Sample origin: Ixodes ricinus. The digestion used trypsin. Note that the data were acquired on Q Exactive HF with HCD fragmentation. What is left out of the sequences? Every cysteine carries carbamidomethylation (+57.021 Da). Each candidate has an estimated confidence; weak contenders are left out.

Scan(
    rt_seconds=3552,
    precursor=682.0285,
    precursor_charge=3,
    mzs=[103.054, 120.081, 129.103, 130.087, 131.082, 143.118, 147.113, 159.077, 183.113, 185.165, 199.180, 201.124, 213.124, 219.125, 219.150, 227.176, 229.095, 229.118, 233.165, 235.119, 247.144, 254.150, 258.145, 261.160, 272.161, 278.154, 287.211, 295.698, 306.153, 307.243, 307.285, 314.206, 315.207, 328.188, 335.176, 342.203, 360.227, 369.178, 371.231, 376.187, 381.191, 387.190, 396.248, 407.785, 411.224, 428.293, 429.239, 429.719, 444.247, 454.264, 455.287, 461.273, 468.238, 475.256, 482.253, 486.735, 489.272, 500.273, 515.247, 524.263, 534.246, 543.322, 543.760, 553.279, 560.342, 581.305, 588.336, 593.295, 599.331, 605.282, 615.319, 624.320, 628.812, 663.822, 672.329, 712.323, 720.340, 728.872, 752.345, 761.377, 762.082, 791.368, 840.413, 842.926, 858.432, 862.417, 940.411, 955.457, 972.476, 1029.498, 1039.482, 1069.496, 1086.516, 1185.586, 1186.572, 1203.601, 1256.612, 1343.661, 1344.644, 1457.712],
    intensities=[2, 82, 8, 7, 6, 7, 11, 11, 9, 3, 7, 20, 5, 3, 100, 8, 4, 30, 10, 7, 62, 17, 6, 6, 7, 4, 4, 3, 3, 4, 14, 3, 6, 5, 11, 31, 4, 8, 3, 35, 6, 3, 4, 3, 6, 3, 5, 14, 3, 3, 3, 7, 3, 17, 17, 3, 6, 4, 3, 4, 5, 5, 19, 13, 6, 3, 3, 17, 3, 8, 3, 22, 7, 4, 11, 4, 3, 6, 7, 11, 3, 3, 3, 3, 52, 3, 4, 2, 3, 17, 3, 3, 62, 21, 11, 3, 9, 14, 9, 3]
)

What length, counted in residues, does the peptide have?
Residues: 20.

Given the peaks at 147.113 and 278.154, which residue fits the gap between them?
The spacing of 131.041 matches methionine (M), whose residue mass is 131.040.

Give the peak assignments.
imm(F): 120.081
y1-H2O: 129.103
y1-NH3: 130.087
internal SA-CO: 131.082
y1: 147.113
internal SA: 159.077
internal LS-H2O: 183.113
internal LL-CO: 199.180
internal LS: 201.124
a2: 219.150
internal LL: 227.176
internal GGN: 229.095
internal LD: 229.118
internal FL-CO: 233.165
internal PH: 235.119
b2: 247.144
internal LSA-H2O: 254.150
internal SAV: 258.145
internal FL: 261.160
internal LSA: 272.161
y2: 278.154
internal LLS: 314.206
y3: 335.176
internal LDL: 342.203
b3: 360.227
internal LSAV: 371.231
internal FLD: 376.187
y7++: 381.191
y8++: 429.719
internal LDLL: 455.287
b4: 475.256
y9++: 486.735
internal FLDL: 489.272
y10++: 515.247
internal PHAAF: 524.263
y11++: 543.760
y5: 553.279
a5: 560.342
b5: 588.336
y12++: 593.295
y6: 624.320
y13++: 628.812
y14-NH3++: 663.822
y14++: 672.329
y15++: 728.872
y7: 761.377
y17++: 842.926
y8: 858.432
y9-NH3: 955.457
y9: 972.476
y10: 1029.498
y11-NH3: 1069.496
y11: 1086.516
y12: 1185.586
y13: 1256.612
y14: 1343.661

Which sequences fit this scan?
1. VFLDLLSAVGGNPHAAFGMK, high

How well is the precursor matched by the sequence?
Calculation gives m/z 682.0277, hence an error of +1.2 ppm.

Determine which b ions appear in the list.
b2, b3, b4 and b5.

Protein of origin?
Hemelipoglyco-carrier protein CP3 (cp3, A0A0D3RJ94), residues 386 to 405 (not unique: other genes encoding it, 2).

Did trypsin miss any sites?
Missed sites: 0.